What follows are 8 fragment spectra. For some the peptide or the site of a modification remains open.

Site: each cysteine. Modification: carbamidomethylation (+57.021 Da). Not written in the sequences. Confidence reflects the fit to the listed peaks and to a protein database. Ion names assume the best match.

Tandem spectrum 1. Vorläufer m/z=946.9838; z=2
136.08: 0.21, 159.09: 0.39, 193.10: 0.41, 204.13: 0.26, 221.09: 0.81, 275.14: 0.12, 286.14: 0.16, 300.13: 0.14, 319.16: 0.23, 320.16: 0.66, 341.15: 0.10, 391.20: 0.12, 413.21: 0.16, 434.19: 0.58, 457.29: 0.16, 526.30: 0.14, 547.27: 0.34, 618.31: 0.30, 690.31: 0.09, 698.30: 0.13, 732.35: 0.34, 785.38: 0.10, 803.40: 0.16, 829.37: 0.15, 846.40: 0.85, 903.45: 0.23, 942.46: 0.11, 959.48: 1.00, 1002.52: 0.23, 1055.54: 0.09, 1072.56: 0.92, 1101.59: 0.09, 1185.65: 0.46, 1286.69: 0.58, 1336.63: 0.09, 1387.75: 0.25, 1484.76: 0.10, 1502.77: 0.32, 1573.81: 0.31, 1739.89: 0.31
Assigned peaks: Imm-Y = 136.08, a2 = 193.10, y2 = 204.13, b2 = 221.09, internal VAD = 286.14, internal NNA = 300.13, y3 = 319.16, b3 = 320.16, b4 = 391.20, y4 = 434.19, y5 = 547.27, y6 = 618.31, b7-H2O = 690.31, y7 = 732.35, b8-H2O = 803.40, y8-NH3 = 829.37, y8 = 846.40, y9-NH3 = 942.46, y9 = 959.48, y10-NH3 = 1055.54, y10 = 1072.56, y11 = 1185.65, y12 = 1286.69, y13 = 1387.75, y14-H2O = 1484.76, y14 = 1502.77, y15 = 1573.81
Likeliest peptide: GYVADTTLLLNNAIDDGK - 99%
Modified residues: none; Share of listed intensity explained: 82%; Cleavages seen: 15 of 17

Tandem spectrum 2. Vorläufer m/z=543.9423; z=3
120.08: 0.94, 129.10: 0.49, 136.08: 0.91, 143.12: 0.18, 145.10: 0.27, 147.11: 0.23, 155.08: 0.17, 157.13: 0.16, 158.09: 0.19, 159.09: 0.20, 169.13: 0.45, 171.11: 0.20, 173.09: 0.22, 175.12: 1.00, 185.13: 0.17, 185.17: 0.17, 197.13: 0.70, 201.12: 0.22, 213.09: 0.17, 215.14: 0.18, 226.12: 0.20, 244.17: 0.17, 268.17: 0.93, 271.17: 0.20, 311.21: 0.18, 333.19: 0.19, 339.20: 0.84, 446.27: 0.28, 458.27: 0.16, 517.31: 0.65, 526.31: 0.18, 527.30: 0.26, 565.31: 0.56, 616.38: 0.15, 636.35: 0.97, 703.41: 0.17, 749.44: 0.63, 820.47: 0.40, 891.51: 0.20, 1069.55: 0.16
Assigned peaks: Imm-Y = 136.08, a2 = 145.10, b2-H2O = 155.08, y1-NH3 = 158.09, b2 = 173.09, y1 = 175.12, b3-H2O = 268.17, y3 = 333.19, y4 = 446.27, y5 = 517.31, y6 = 616.38, y7 = 703.41
Likeliest peptide: TALYDAEYSVALASR - 99%
Modified residues: none; Share of listed intensity explained: 35%; Cleavages seen: 7 of 14

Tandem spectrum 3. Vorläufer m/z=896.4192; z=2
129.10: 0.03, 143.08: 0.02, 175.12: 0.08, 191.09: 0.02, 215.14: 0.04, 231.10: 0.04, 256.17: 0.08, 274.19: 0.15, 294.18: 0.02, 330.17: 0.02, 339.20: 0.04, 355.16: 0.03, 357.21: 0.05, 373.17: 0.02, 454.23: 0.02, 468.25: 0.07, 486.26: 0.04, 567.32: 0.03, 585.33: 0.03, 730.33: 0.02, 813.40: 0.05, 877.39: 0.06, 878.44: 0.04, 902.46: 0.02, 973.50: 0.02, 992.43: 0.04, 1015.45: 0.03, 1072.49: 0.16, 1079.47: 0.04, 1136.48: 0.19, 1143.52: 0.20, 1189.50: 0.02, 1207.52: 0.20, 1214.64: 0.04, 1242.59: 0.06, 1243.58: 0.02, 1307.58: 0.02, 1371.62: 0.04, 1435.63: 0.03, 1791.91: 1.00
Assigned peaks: b2 = 143.08, y1 = 175.12, b3 = 256.17, y2 = 274.19, internal TEV = 330.17, b4-H2O = 339.20, b4 = 357.21, b5-H2O = 468.25, b5 = 486.26, b6-H2O = 567.32, b6 = 585.33, y6 = 730.33, y7-CH4SO = 813.40, y7 = 877.39, y8 = 992.43, y10-CH4SO = 1072.49, y9 = 1079.47, y10 = 1136.48, y11-CH4SO = 1143.52, y11-H2O = 1189.50, y11 = 1207.52, y12-CH4SO = 1242.59, y13 = 1435.63
Likeliest peptide: AALTEVAGSDFGM(ox)HDVR - 99%
Modified residues: oxidation on M13; Share of listed intensity explained: 54%; Cleavages seen: 12 of 16

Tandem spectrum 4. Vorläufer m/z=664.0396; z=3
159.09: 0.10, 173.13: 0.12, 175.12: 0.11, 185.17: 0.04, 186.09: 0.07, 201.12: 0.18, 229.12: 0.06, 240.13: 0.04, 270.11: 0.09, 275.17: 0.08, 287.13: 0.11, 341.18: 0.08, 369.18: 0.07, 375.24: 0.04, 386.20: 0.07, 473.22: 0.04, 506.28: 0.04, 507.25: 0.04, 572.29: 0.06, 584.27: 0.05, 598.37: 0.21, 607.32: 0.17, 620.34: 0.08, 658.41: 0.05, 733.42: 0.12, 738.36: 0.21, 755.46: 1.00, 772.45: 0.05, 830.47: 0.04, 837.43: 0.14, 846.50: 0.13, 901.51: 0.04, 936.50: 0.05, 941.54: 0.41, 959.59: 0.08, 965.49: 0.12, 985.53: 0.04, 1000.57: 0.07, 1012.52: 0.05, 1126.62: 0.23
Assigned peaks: y1 = 175.12, y8 = 830.47, y10-NH3 = 985.53, y12-H2O = 1126.62
Likeliest peptide: LHPVVTAQAAATSAVLLDGR - 60%

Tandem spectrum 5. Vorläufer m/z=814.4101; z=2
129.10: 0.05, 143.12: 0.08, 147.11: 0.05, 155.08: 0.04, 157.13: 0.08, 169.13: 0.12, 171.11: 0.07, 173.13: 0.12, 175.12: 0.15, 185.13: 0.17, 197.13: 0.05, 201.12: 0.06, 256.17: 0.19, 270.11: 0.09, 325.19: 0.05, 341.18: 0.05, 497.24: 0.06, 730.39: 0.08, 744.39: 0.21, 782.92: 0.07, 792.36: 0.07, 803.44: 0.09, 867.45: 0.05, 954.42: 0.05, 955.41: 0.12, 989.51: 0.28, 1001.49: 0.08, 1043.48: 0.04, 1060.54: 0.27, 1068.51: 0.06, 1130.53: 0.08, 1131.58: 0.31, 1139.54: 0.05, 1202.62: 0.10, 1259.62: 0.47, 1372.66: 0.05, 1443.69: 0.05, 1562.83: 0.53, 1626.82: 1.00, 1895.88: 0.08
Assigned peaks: a2 = 157.13, b2 = 185.13, b3 = 256.17, y6 = 744.39, y8 = 1001.49, y9 = 1130.53, y11 = 1372.66, y12 = 1443.69
Likeliest peptide: IAALEEQEPREEIT - 90%
Modified residues: none; Share of listed intensity explained: 16%; Cleavages seen: 5 of 13

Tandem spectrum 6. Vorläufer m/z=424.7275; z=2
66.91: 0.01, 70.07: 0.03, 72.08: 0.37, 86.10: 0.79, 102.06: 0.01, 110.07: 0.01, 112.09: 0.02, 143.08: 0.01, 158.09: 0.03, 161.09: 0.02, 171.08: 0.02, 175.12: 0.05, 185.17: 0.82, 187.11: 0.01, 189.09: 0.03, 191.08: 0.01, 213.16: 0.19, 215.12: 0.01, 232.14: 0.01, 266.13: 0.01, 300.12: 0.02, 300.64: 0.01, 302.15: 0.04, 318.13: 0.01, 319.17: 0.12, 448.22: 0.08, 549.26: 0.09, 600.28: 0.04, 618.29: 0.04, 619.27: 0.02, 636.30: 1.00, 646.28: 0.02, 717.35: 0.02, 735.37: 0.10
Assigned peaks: Imm-V = 72.08, Imm-L/I = 86.10, Imm-E = 102.06, Imm-R-NH3 = 112.09, y1-NH3 = 158.09, internal ST-CO = 161.09, internal ST-H2O = 171.08, y1 = 175.12, a2 = 185.17, internal VS = 187.11, internal ST = 189.09, b2 = 213.16, y2-NH3 = 215.12, y2 = 232.14, y5-H2O++ = 266.13, internal STE-H2O = 300.12, y3-NH3 = 302.15, internal STE = 318.13, y3 = 319.17, y4 = 448.22, y5 = 549.26, y6-H2O = 618.29, y6-NH3 = 619.27, y6 = 636.30, y7-H2O = 717.35, y7 = 735.37
Likeliest peptide: LVSTESGR - 99%
Modified residues: none; Share of listed intensity explained: 97%; Cleavages seen: 7 of 7

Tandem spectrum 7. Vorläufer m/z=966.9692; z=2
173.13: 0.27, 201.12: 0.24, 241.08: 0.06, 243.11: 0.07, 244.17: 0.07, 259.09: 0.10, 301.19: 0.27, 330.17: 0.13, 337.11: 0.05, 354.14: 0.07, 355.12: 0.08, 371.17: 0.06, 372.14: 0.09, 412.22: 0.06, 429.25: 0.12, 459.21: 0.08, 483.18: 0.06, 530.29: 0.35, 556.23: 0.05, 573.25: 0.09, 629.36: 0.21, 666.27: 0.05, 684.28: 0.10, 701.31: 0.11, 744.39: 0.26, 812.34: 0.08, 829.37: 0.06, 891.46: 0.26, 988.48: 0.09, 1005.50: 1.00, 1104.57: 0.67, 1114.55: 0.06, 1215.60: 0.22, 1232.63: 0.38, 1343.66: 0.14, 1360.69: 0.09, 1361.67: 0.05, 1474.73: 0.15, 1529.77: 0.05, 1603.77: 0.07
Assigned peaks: internal EE-H2O = 241.08, y2 = 244.17, internal EE = 259.09, y3 = 301.19, b3 = 330.17, internal NQQ = 371.17, y4-NH3 = 412.22, y4 = 429.25, b4 = 459.21, y5 = 530.29, b5-NH3 = 556.23, b5 = 573.25, y6 = 629.36, b6-NH3 = 684.28, b6 = 701.31, y7 = 744.39, b7-NH3 = 812.34, b7 = 829.37, y8 = 891.46, y9-NH3 = 988.48, y9 = 1005.50, y10 = 1104.57, y11-NH3 = 1215.60, y11 = 1232.63, y12-NH3 = 1343.66, y12 = 1360.69, y13 = 1474.73, y14 = 1603.77
Likeliest peptide: SLEENQQVNFDVTQGPK - 99%
Modified residues: none; Share of listed intensity explained: 82%; Cleavages seen: 13 of 16

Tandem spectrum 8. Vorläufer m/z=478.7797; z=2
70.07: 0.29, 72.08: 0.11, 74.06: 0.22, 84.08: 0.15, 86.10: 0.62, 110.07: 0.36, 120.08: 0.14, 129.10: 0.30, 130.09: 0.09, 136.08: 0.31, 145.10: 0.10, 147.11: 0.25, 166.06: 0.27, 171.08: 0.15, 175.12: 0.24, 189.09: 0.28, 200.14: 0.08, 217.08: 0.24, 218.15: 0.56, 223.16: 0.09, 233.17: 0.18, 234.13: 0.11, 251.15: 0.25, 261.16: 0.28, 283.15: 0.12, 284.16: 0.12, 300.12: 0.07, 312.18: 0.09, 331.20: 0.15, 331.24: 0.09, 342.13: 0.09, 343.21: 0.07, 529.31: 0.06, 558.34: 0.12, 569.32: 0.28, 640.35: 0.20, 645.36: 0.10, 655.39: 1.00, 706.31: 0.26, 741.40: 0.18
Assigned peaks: Imm-P = 70.07, a1 = 74.06, Imm-K-NH3 = 84.08, Imm-L/I = 86.10, b2-H2O = 171.08, y1 = 175.12, b2 = 189.09, b3-H2O = 284.16, y3 = 343.21, y5 = 558.34, y6 = 655.39
Likeliest peptide: TSLPSKPAR - 99%
Modified residues: none; Share of listed intensity explained: 37%; Cleavages seen: 5 of 8

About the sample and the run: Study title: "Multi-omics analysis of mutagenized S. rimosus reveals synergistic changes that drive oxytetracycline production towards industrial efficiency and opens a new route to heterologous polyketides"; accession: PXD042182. Taxon: Streptomyces rimosus subsp. rimosus. Proteins were cut into peptides with trypsin. The data come from Q Exactive HF. Fragments with a clear isotope pattern were recalculated as singly charged ions.